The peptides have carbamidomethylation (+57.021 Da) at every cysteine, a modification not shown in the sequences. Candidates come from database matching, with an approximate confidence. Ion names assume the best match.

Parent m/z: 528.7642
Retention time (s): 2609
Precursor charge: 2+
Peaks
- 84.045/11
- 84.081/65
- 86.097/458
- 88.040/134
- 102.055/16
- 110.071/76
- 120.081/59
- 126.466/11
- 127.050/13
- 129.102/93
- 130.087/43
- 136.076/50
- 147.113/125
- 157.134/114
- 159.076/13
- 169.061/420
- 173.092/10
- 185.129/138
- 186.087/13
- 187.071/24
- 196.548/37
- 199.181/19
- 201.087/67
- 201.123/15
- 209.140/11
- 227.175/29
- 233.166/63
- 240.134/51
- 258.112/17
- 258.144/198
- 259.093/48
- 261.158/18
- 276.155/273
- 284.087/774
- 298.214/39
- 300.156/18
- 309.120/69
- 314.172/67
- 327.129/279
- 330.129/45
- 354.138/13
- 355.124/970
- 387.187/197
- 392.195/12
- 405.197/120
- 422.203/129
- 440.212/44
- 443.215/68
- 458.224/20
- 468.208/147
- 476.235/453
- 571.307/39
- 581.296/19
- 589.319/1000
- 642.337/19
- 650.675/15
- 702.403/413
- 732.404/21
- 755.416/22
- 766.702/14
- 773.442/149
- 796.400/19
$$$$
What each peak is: 84.045 immonium E-H2O, 84.081 immonium K-NH3, 86.097 immonium L/I, 88.040 immonium D, 102.055 immonium E, 129.102 y1-H2O, 130.087 y1-NH3, 147.113 y1, 157.134 int. AI-CO, 159.076 int. DA-CO, 169.061 b2, 173.092 int. AE-CO, 185.129 int. AI, 187.071 int. DA, 199.181 int. IL-CO, 201.087 int. AE, 227.175 int. IL, 258.144 y2-H2O, 259.093 int. EE, 276.155 y2, 284.087 b3, 298.214 int. AIL, 300.156 int. DAI, 314.172 int. LAE, 327.129 a4, 330.129 int. AEE, 355.124 b4, 387.187 y3-H2O, 405.197 y3, 440.212 a5, 443.215 int. LAEE, 458.224 y4-H2O, 468.208 b5, 476.235 y4, 571.307 y5-H2O, 581.296 b6, 589.319 y5, 702.403 y6, 773.442 y7
Sequence: AN(-17.03)DAILAEEK, probability 70%
Neutral mass: 1055.514 Da

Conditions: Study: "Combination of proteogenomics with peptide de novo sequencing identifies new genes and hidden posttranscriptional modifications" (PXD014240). Source species: Sordaria macrospora. The protein sample was treated with trypsin for digestion.